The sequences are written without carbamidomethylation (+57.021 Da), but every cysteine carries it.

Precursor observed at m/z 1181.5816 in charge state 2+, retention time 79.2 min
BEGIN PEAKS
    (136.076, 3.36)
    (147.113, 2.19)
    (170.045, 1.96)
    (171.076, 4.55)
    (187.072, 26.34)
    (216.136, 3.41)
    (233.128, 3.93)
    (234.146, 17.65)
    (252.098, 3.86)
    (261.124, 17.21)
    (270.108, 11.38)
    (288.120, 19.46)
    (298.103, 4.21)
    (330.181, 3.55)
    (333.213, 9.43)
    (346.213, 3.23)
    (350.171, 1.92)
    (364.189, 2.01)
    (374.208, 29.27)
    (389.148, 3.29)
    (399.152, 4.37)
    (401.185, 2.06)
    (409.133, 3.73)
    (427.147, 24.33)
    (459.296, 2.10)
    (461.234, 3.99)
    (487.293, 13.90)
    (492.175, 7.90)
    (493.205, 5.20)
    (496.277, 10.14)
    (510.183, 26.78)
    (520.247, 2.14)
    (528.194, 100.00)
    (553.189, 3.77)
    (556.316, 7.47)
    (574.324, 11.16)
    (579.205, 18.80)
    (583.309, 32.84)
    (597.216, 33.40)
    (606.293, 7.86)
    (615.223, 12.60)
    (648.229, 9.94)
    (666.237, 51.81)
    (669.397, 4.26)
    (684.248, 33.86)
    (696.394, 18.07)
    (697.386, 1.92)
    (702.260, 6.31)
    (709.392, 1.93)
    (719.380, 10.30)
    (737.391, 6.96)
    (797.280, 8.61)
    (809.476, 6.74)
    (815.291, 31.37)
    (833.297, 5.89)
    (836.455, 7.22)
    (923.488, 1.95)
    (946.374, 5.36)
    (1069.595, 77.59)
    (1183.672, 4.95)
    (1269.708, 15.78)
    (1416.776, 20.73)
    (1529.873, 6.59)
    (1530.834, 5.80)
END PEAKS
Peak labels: 147.113 y(1), 234.146 y(2), 333.213 y(3), 496.277 y(4), 583.309 y(5), 696.394 y(6), 809.476 y(7), 1069.595 y(9), 1269.708 y(11), 1416.776 y(12), 1529.873 y(13), 298.103 b(3), 427.147 b(4), 528.194 b(5), 615.223 b(6), 702.260 b(7), 833.297 b(8), 946.374 b(9), 216.136 y(2)-H2O, 409.133 b(4)-H2O, 510.183 b(5)-H2O, 597.216 b(6)-H2O, 684.248 b(7)-H2O, 815.291 b(8)-H2O, 270.108 a(3), 399.152 a(4), 187.072 int. EG, 233.128 int. PY-CO, 261.124 int. PY, 288.120 int. GET, 350.171 int. SYV, 364.189 int. ISY, 374.208 int. IPY, 487.293 int. IPYI, 574.324 int. PYIIS, 737.391 int. PYIISY, 136.076 imm(Y)
Putative IDs:
  (-17.03)-QEGETSSMIFSIPYIISYVSK: 0.99
PTMs: cyclisation to pyroglutamate on the N-terminus
Formula: C108H164N22O35S
Calculated mass: 2361.1450 Da
Precursor error: +1.5 ppm
Source protein: Oxaloacetate tautomerase FAHD1, mitochondrial (FAHD1, Q6P587)
Protein positions: 155-175
Taxon: Homo sapiens
Measured neutral mass: 2361.149 Da

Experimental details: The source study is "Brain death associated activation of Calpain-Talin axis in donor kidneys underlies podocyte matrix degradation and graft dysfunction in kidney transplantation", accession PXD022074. The sample under study is from Homo sapiens. The study asks whether proteolytic degradation of podocyte cytoskeletal proteins in kidneys donated after brain death relates to post-transplant graft dysfunction. Pooled donor kidney biopsies from suboptimal and good outcome groups were separated by SDS-PAGE, and gel lanes were cut into slices for protein topography and migration analysis (PROTOMAP). Each pool was run in two aliquot lanes. Biopsies homogenised in RIPA with inhibitors; pools of five per outcome separated by SDS-PAGE, lanes cut into horizontal slices, in-gel reduction, alkylation and trypsin digestion; nano-UHPLC-MS/MS on Q Exactive HF, label-free. Experimental condition: run type: fraction series; material: kidney cortex biopsy, pooled; fraction: gel slice 19. The protease used was trypsin. Acquisition instrument: Q Exactive HF.